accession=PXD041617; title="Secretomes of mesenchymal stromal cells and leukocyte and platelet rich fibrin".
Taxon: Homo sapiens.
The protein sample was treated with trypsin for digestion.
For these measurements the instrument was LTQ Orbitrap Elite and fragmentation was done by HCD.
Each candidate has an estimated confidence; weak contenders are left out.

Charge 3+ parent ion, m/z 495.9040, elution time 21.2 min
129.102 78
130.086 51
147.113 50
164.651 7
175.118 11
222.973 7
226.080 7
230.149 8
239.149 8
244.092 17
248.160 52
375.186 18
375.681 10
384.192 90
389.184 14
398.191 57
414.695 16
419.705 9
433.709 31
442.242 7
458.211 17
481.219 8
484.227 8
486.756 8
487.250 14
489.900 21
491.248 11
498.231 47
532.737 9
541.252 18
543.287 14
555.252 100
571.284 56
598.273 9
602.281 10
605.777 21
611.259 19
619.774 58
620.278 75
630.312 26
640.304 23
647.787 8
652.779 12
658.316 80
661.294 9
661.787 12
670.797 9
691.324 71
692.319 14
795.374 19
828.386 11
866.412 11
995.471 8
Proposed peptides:
1. VREGESHAENETK (almost certain)
Modifications: none
Monoisotopic mass: 1484.6855 Da
Error: +3.1 ppm
Matched intensity: 77%
Bonds covered: 9 of 12
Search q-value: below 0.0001
Source protein: Caveolae-associated protein 2 (CAVIN2, O95810)
Taxon: Homo sapiens
Neutral mass: 1484.690 Da
Residues the ladder does not order: V1-G4
Annotation: 129.10 = y1-H2O | 130.09 = y1-NH3 | 147.11 = y1 | 226.08 = int EN-H2O | 230.15 = y2-H2O | 239.15 = b2-NH3 | 244.09 = int EN | 248.16 = y2 | 389.18 = b7-H2O++ | 398.19 = b7++ | 414.70 = y7++ | 433.71 = b8++ | 442.24 = b4 | 458.21 = y8++ | 489.90 = precursor-H2O+++ | 491.25 = y4 | 498.23 = b9++ | 543.29 = a5 | 555.25 = b10++ | 571.28 = b5 | 602.28 = y5-H2O | 611.26 = b11-NH3++ | 619.77 = b11++ | 620.28 = b11++ 13C | 640.30 = b6-H2O | 658.32 = b6 | 661.29 = b12-H2O++ | 661.79 = b12-NH3++ | 691.32 = y6 | 795.37 = b7 | 828.39 = y7 | 866.41 = b8